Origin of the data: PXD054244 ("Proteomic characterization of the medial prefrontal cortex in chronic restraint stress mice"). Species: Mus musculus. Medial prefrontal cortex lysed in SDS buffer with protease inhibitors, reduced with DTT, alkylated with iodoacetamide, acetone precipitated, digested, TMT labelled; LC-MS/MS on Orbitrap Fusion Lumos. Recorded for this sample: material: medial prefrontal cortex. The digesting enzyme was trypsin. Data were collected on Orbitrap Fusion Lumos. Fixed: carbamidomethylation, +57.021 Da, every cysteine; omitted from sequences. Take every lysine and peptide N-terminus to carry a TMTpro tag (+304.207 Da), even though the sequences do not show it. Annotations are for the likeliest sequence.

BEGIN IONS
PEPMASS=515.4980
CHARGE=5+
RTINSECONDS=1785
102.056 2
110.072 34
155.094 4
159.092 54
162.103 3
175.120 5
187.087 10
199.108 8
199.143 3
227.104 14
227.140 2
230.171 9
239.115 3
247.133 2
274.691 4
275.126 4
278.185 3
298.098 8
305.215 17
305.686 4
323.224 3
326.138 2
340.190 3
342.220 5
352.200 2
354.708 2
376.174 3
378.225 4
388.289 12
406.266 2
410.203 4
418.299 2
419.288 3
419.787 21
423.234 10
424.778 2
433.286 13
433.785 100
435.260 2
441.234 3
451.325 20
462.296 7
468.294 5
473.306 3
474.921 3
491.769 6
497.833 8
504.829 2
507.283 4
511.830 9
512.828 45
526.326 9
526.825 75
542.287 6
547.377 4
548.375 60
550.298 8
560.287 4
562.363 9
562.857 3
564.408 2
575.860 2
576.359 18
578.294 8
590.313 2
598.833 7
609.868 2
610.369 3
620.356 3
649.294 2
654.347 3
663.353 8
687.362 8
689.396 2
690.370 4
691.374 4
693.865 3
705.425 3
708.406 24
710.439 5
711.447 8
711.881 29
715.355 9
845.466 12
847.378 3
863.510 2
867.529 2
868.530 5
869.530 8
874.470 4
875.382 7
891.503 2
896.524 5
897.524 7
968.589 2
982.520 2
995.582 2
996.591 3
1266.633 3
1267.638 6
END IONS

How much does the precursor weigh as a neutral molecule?
By the relation M = (m/z − 1.00728) × 5, M is 2572.454 Da.

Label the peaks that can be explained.
451.33 = y1, 548.38 = y2, 274.69 = y2^2+, 708.41 = y3, 354.71 = y3^2+, 845.47 = y4, 423.23 = y4^2+, 982.52 = y5, 491.77 = y5^2+, 542.29 = y6^2+, 598.83 = y7^2+, 663.35 = y8^2+, 711.88 = y9^2+, 474.92 = y9^3+, 433.79 = b2^2+, 526.83 = b3^2+, 576.36 = b4^2+, 691.37 = y3-NH3, 590.31 = y7-NH3^2+, 654.35 = y8-H2O^2+, 424.78 = b2-H2O^2+, 406.27 = a1, 199.11 = int. PE-CO, 227.10 = int. PE, 239.12 = int. TH, 247.13 = int. HH-CO, 275.13 = int. HH, 298.10 = int. HC, 340.19 = int. PEI, 352.20 = int. ITH, 376.17 = int. THH, 441.23 = int. PEIT, 578.29 = int. PEITH, 715.36 = int. PEITHH, 102.06 = immonium E, 110.07 = immonium H, 159.09 = immonium W, 305.22 = whole tag

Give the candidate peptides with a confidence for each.
1) EKWVPEITHHCPK, 0.99

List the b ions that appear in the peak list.
b2, b3 and b4.

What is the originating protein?
Cell division control protein 42 homolog (Cdc42, P60766), residues 95 to 107.

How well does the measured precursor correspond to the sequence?
The error is +5.1 ppm relative to the theoretical m/z of 515.4954.

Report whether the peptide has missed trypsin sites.
1, C-terminal to K2.